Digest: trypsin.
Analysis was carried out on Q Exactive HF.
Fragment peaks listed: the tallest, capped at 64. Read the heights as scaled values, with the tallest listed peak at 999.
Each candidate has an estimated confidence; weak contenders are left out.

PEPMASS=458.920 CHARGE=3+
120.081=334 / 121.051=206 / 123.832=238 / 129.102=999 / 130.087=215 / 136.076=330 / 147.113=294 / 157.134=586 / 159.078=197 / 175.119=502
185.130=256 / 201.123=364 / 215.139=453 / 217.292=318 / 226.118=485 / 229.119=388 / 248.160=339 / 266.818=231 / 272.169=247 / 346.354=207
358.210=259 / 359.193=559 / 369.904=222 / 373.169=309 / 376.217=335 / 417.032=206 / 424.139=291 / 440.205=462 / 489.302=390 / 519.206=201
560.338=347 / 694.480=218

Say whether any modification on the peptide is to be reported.
No, none to report.

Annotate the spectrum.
{"147.113": "y1", "248.160": "y2", "376.217": "y3", "489.302": "y4", "560.338": "y5", "373.169": "b4", "129.102": "y1-H2O", "130.087": "y1-NH3", "358.210": "y3-H2O", "359.193": "y3-NH3", "226.118": "b3-H2O"}

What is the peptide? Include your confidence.
GSVEITDLAIQTK
Probability: 99%